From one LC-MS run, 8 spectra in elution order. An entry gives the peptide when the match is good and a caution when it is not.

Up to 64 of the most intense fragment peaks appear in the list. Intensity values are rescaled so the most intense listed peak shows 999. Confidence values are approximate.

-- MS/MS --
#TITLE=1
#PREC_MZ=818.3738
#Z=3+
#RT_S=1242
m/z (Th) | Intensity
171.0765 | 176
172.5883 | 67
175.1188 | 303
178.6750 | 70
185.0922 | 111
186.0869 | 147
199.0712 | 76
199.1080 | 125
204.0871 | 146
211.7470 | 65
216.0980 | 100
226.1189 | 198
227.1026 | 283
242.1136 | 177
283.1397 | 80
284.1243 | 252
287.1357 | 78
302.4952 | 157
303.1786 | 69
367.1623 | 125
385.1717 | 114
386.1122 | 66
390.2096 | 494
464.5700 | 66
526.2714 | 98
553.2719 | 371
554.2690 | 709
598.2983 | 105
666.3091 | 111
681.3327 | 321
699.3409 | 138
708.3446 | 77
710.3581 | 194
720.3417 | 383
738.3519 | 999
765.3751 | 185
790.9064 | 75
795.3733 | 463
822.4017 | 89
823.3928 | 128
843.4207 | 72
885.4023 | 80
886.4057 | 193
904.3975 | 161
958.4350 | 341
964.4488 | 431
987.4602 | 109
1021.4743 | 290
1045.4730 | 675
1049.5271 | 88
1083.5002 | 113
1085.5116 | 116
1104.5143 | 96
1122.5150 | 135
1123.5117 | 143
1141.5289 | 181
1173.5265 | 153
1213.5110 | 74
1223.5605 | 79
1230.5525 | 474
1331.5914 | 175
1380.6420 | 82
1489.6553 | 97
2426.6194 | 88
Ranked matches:
1) [Carbamidomethyl]-RPGGEPSPEGTTGQSYNQYSQR - leaning, 65%
Observed mass: 2452.100 Da
Marked peaks: 175.1188 -> y1, 185.0922 -> internal PS, 186.0869 -> internal GQ, 199.1080 -> internal EP-CO, 216.0980 -> internal QS, 227.1026 -> internal EP, 284.1243 -> internal GEP, 287.1357 -> internal TGQ, 303.1786 -> y2, 385.1717 -> internal PEGT, 390.2096 -> y3, 526.2714 -> a5, 553.2719 -> y4, 554.2690 -> b5, 666.3091 -> y11^2, 681.3327 -> y5, 710.3581 -> a7, 720.3417 -> b7-H2O, 738.3519 -> b7, 795.3733 -> y6, 958.4350 -> y7, 964.4488 -> b9, 1021.4743 -> b10, 1045.4730 -> y8, 1104.5143 -> b11-H2O, 1122.5150 -> b11, 1123.5117 -> b11 M+1, 1173.5265 -> y9, 1213.5110 -> y10-NH3, 1223.5605 -> b12, 1230.5525 -> y10, 1331.5914 -> y11, 1489.6553 -> y13

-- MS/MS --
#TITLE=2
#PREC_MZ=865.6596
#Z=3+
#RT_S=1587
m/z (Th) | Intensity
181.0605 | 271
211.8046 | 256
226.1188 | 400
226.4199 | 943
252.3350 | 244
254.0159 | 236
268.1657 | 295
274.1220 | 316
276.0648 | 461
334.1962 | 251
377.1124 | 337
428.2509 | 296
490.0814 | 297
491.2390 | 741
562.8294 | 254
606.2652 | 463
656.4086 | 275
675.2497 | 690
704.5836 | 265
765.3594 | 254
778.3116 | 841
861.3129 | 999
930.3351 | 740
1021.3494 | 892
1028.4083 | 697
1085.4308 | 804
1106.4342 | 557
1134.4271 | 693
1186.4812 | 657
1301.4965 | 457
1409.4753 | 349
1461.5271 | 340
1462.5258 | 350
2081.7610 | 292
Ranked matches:
1) [Carbamidomethyl]-GRC[Carbamidomethyl]EDGEC[Carbamidomethyl]IC[Carbamidomethyl]DTGYSGDDC[Carbamidomethyl]GVR - tentative, 50%
2) GRC[Carbamidomethyl]E[Carbamidomethyl]DGEC[Carbamidomethyl]IC[Carbamidomethyl]DTGYSGDDC[Carbamidomethyl]GVR - doubtful, 5%
3) GRC[Carbamidomethyl]ED[Carbamidomethyl]GEC[Carbamidomethyl]IC[Carbamidomethyl]DTGYSGDDC[Carbamidomethyl]GVR - doubtful, 5%
Too few site-determining ions to place the modification firmly.
Observed mass: 2593.957 Da
Marked peaks (first sequence): 274.1220 -> internal C[Carbamidomethyl]I, 276.0648 -> internal C[Carbamidomethyl]D, 377.1124 -> internal C[Carbamidomethyl]DT, 491.2390 -> y4, 606.2652 -> y5, 675.2497 -> b5, 778.3116 -> y7, 861.3129 -> b7, 1021.3494 -> b8, 1028.4083 -> y9, 1085.4308 -> y10, 1106.4342 -> a9, 1134.4271 -> b9, 1186.4812 -> y11, 1301.4965 -> y12, 1409.4753 -> b11, 1461.5271 -> y13, 1462.5258 -> y13 M+1

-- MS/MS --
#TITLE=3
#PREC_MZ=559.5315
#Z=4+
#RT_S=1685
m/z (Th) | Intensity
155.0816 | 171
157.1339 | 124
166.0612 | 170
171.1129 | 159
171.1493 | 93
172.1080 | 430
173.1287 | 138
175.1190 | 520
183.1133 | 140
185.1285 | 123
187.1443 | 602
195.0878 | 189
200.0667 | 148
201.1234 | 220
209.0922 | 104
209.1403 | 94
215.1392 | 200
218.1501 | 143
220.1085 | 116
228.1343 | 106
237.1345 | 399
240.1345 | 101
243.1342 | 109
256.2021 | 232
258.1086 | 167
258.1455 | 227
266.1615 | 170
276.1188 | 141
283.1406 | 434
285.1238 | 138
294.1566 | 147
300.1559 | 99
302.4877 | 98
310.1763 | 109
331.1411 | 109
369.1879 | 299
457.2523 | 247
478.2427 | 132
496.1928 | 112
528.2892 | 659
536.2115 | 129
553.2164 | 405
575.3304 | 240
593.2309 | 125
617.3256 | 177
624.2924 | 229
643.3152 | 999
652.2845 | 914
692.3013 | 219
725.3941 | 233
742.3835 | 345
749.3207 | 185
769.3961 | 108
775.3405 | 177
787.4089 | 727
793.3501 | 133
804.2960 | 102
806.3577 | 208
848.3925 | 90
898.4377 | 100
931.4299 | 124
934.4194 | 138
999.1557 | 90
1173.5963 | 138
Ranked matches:
1) [Carbamyl]-VPGHEEGVTISGLEPDHKYK - doubtful, 30%
Observed mass: 2234.097 Da
Marked peaks: 240.1345 -> b2, 310.1763 -> y2, 575.3304 -> y4, 692.3013 -> b6, 749.3207 -> b7, 769.3961 -> y6-H2O, 787.4089 -> y6, 848.3925 -> b8, 898.4377 -> y7-H2O, 931.4299 -> b9-H2O, 1173.5963 -> y10

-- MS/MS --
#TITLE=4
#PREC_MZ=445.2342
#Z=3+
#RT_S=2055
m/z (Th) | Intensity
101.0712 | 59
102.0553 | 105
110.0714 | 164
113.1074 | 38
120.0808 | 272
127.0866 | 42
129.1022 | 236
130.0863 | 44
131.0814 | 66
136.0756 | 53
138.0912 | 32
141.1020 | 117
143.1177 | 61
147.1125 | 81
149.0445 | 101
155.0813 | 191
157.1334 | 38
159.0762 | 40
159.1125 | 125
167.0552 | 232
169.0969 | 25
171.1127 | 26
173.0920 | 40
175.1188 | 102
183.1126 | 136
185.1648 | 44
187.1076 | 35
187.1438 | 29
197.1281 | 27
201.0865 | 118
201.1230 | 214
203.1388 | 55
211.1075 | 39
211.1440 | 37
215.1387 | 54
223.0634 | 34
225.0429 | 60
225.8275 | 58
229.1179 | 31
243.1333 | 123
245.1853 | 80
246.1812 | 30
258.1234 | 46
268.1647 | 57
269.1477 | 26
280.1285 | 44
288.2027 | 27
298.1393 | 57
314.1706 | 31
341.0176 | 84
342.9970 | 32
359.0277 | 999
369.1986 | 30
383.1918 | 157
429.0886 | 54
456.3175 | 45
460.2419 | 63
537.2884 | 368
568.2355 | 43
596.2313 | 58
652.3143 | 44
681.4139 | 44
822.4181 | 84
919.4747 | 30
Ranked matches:
1) EVSVPGLDPAH[Carbamidomethyl]R - fairly confident, 90%
Error: +1.6 ppm
Bond coverage: 7 of 11
Observed mass: 1332.681 Da
Marked peaks: 102.0553 -> a1, 110.0714 -> imm(H), 175.1188 -> y1, 201.1230 -> a2, 211.1075 -> b2-H2O, 229.1179 -> b2, 268.1647 -> internal PGL, 269.1477 -> y4^2, 298.1393 -> b3-H2O, 369.1986 -> y2, 383.1918 -> internal PGLD, 460.2419 -> y8^2, 537.2884 -> y4, 652.3143 -> y5, 822.4181 -> y7, 919.4747 -> y8

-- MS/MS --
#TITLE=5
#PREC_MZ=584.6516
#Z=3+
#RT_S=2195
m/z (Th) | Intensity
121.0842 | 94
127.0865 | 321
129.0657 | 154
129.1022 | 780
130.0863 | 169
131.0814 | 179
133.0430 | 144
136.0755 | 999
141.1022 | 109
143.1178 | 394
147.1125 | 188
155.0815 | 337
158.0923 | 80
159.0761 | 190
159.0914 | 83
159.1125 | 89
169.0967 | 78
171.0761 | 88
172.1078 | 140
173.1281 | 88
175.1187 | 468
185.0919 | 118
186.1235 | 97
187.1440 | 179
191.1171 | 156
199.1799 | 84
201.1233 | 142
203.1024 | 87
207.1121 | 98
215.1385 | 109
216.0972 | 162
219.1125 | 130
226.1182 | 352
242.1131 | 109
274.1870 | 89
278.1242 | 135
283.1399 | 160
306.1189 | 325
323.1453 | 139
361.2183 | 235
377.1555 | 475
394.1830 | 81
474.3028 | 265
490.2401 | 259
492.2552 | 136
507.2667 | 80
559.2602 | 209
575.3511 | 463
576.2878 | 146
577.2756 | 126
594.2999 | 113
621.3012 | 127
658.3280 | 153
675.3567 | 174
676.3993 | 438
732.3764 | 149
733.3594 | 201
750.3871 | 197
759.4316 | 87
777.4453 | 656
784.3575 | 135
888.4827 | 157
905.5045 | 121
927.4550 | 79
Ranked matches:
1) QH[Carbamidomethyl]ALSVGPQTTTLSVR - tentative, 55%
2) [Carbamidomethyl]-QHALSVGPQTTTLSVR - doubtful, 15%
Too few site-determining ions to place the modification firmly.
Observed mass: 1750.933 Da
Marked peaks (first sequence): 127.0865 -> internal GP-CO, 155.0815 -> internal GP, 158.0923 -> y1-NH3, 172.1078 -> y3-H2O^2, 173.1281 -> internal LS-CO, 175.1187 -> y1, 185.0919 -> internal TT-H2O, 187.1440 -> internal TL-CO, 201.1233 -> internal LS, 203.1024 -> internal TT, 215.1385 -> internal TL, 226.1182 -> internal PQ, 274.1870 -> y2, 283.1399 -> internal GPQ, 306.1189 -> b2-NH3, 323.1453 -> b2, 361.2183 -> y3, 377.1555 -> b3-NH3, 394.1830 -> b3, 474.3028 -> y4, 490.2401 -> b4-NH3, 507.2667 -> b4, 575.3511 -> y5, 576.2878 -> b5-H2O, 577.2756 -> b5-NH3, 594.2999 -> b5, 675.3567 -> b6-H2O, 676.3993 -> y6, 732.3764 -> b7-H2O, 733.3594 -> b7-NH3, 750.3871 -> b7, 759.4316 -> y7-H2O, 777.4453 -> y7, 888.4827 -> y8-NH3, 905.5045 -> y8

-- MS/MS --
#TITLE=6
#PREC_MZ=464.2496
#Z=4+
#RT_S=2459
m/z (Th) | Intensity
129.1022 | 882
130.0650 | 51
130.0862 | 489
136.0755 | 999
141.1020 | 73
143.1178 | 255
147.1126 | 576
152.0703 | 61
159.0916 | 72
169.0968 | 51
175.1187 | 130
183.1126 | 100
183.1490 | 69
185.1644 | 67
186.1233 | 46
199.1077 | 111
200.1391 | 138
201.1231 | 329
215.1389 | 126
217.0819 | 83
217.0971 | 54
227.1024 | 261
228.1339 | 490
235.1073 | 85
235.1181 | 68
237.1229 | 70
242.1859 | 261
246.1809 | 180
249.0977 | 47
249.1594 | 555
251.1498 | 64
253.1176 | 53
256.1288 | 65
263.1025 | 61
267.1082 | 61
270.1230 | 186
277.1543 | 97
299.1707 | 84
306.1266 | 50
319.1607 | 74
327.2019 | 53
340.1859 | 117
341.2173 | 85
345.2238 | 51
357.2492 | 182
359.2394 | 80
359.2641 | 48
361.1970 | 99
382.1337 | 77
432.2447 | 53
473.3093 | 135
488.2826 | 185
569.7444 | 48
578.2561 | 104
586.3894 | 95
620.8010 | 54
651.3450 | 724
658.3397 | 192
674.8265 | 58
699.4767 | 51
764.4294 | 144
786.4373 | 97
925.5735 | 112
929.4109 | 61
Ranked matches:
1) [Carbamidomethyl]-FDEHQSKPEILNLVK - doubtful, 35%
2) FDEH[Carbamidomethyl]QSKPEILNLVK - doubtful, 25%
3) FDEHQSK[Carbamidomethyl]PEILNLVK - doubtful, 10%
4) FDE[Carbamidomethyl]HQSKPEILNLVK - doubtful, 5%
Too few site-determining ions to place the modification firmly.
Observed mass: 1852.969 Da
Marked peaks (first sequence): 129.1022 -> y1-H2O, 130.0862 -> y1-NH3, 147.1126 -> y1, 246.1809 -> y2, 359.2641 -> y3, 473.3093 -> y4, 569.7444 -> b9-NH3^2, 578.2561 -> b9^2, 586.3894 -> y5, 699.4767 -> y6, 925.5735 -> y8, 929.4109 -> b7

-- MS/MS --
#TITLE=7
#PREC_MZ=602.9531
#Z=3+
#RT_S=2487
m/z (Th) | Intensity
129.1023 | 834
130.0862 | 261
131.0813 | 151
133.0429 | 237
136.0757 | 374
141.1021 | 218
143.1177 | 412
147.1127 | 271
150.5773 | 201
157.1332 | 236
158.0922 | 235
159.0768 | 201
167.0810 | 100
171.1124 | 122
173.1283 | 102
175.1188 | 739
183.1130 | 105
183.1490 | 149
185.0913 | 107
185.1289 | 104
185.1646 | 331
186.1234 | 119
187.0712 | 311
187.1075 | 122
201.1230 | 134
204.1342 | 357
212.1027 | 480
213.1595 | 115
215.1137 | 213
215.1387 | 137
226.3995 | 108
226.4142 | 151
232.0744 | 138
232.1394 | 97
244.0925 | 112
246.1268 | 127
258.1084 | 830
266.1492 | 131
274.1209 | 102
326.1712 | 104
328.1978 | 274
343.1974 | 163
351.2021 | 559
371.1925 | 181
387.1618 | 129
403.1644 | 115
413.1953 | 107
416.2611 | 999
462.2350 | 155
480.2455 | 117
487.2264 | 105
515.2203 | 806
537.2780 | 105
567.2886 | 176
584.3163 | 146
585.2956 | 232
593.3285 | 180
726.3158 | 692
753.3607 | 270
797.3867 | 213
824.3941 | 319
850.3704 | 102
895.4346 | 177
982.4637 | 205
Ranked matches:
1) DRDQPNVSAAC[Carbamidomethyl]LEFK[Carbamidomethyl] - leaning, 65%
Observed mass: 1805.837 Da
Marked peaks: 133.0429 -> imm(C(cam)), 186.1234 -> y1-H2O, 187.1075 -> y1-NH3, 204.1342 -> y1, 351.2021 -> y2, 387.1618 -> b3, 403.1644 -> internal C[Carbamidomethyl]LE, 413.1953 -> b7^2, 462.2350 -> y3-H2O, 480.2455 -> y3, 487.2264 -> a4, 515.2203 -> b4, 593.3285 -> y4, 726.3158 -> b6, 753.3607 -> y5, 824.3941 -> y6, 895.4346 -> y7, 982.4637 -> y8

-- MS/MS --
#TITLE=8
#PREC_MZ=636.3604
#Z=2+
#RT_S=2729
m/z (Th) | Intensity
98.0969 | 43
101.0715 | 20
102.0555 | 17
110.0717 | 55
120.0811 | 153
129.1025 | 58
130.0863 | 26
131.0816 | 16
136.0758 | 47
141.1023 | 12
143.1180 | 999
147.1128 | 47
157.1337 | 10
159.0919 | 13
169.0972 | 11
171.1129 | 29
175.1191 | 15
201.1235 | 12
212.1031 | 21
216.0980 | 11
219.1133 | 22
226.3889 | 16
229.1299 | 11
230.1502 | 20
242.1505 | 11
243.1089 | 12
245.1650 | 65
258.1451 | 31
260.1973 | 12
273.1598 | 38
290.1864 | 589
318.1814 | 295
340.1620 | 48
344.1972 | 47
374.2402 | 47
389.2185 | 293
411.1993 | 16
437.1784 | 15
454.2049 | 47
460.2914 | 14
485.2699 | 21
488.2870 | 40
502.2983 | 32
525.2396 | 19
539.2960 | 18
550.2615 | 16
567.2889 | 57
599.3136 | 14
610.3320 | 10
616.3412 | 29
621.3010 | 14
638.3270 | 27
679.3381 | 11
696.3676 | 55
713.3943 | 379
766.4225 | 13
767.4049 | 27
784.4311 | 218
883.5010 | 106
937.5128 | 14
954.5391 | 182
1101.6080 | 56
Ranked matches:
1) [Carbamidomethyl]-LFAVAPNQNLK - fairly confident, 90%
Error: +2.3 ppm
Bond coverage: 10 of 10
Observed mass: 1270.706 Da
Marked peaks: 101.0715 -> imm(Q), 120.0811 -> imm(F), 129.1025 -> y1-H2O, 130.0863 -> y1-NH3, 141.1023 -> internal AP-CO, 143.1180 -> a1, 147.1128 -> y1, 169.0972 -> internal AP, 171.1129 -> b1, 212.1031 -> internal PN, 219.1133 -> internal FA, 242.1505 -> internal AVA, 243.1089 -> internal NQ, 260.1973 -> y2, 290.1864 -> a2, 318.1814 -> b2, 340.1620 -> internal PNQ, 374.2402 -> y3, 389.2185 -> b3, 411.1993 -> internal APNQ, 454.2049 -> internal PNQN, 460.2914 -> a4, 485.2699 -> y4-NH3, 488.2870 -> b4, 502.2983 -> y4, 567.2889 -> internal PNQNL, 599.3136 -> y5-NH3, 616.3412 -> y5, 696.3676 -> y6-NH3, 713.3943 -> y6, 767.4049 -> y7-NH3, 784.4311 -> y7, 883.5010 -> y8, 937.5128 -> y9-NH3, 954.5391 -> y9, 1101.6080 -> y10

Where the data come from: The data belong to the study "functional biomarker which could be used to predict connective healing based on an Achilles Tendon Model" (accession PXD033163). The origin of the sample is Homo sapiens. Tendon biopsies from patients with acute Achilles tendon rupture taken during surgical repair were profiled by label-free proteomics to find proteins prognostic of good versus poor 1-year patient-reported and functional outcome. The candidate eEF2 was then studied by gene silencing in fibroblasts. Sample details: material: Achilles tendon biopsy; clinical group: acute Achilles tendon rupture; method: C18 nanoLC, Q Exactive HF, data-dependent HCD. Digestion was done with trypsin. The experiment used HCD for fragmentation.